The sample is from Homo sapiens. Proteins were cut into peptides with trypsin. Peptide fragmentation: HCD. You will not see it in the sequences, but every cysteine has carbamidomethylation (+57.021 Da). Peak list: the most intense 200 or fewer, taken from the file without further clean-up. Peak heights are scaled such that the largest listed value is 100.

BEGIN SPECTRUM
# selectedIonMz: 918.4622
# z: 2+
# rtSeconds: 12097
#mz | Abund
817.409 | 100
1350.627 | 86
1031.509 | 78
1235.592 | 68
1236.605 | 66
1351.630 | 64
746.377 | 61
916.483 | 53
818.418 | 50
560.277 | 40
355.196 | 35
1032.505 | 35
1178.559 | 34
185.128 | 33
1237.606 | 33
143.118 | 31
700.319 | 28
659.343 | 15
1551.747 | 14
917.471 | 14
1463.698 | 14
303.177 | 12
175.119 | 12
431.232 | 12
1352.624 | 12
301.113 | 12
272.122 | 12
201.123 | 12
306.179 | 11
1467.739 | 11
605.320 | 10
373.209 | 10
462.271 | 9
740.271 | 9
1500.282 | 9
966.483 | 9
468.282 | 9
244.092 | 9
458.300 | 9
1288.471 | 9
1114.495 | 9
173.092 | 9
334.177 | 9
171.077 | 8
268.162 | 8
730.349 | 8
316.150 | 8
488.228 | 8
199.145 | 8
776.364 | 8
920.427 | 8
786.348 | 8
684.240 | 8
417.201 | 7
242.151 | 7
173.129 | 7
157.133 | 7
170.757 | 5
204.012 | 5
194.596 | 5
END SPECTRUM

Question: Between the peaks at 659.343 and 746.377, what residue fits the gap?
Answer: The distance between the peaks is 87.034, which fits the residue mass of serine (S), 87.032.

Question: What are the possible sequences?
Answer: IATSLDGFDVASVQ[+0.9840]QQR
Match confidence: 0.90
Could also be: IATSLDGFDVASVQQ[+0.9840]QR (0.05)

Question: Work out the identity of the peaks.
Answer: a2 = 157.133; int(AT) = 173.092; int(SL-CO) = 173.129; y1 = 175.119; b2 = 185.128; int(SL) = 201.123; b3-H2O = 268.162; y2 = 303.177; int(SLD) = 316.150; b4-H2O = 355.196; b4 = 373.209; y3 = 431.232; b5-H2O = 468.282; y4 = 560.277; y5 = 659.343; y6 = 746.377; y7 = 817.409; y7 iso1 = 818.418; y8 = 916.483; b9 = 920.427; y9 = 1031.509; y9 iso1 = 1032.505; y10 = 1178.559; y11 = 1235.592; y11 iso1 = 1236.605; y11 iso2 = 1237.606; y12 = 1350.627; y12 iso1 = 1351.630; y12 iso2 = 1352.624; y13 = 1463.698

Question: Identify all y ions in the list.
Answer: y1, y2, y3, y4, y5, y6, y7, y8, y9, y10, y11, y12 and y13.

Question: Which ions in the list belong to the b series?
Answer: b2, b4 and b9.

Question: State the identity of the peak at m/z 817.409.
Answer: You are looking at y7 at m/z 817.409, which corresponds to the last 7 residues (ASVQQQR), charge 1+.

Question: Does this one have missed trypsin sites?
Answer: Missed cleavages: none.